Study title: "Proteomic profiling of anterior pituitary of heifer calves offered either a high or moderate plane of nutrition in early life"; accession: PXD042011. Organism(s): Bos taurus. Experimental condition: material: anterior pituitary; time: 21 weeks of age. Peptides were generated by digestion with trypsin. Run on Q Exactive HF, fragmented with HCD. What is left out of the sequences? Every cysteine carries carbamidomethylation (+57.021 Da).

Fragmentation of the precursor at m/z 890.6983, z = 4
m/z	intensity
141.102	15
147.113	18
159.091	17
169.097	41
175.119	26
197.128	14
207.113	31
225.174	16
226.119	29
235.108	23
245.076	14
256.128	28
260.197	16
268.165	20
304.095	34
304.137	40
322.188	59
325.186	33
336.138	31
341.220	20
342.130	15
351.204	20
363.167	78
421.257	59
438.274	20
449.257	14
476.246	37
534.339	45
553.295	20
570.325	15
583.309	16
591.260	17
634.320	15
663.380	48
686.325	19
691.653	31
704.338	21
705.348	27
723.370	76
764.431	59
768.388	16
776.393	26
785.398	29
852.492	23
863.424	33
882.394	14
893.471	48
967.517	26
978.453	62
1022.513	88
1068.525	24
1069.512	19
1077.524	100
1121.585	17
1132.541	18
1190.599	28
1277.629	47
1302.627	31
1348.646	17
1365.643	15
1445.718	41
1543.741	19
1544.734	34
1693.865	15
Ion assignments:
mz,ion
175.119,y1 +R
322.188,y2 +F
421.257,y3 +V
534.339,y4 +I
663.380,y5 +E
764.431,y6 +T
893.471,y7 +E
1022.513,y8 +E
1121.585,y9 +V
1365.643,y11 +DE
235.108,b2 +SF
363.167,b3 +Q
476.246,b4 +L
207.113,a2
268.165,internal-LPG
325.186,internal-PQV
341.220,internal-QVI
438.274,internal-PQVI
553.295,internal-PQVID
Best match: SFQLPGERFPQQQPQVIDVDEVEETEIVFR - fairly confident
Modified residues: none | Formula: C159H243N41O52 | Monoisotopic mass: 3558.7631 Da | Precursor mass error: +0.3 ppm | Backbone bonds with an ion: 13 of 29 | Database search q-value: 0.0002 | Protein: Nidogen-1 (NID1, A6QNS6) | Residues: 349-378 | Species: Bos taurus | Measured neutral mass: 3558.764 Da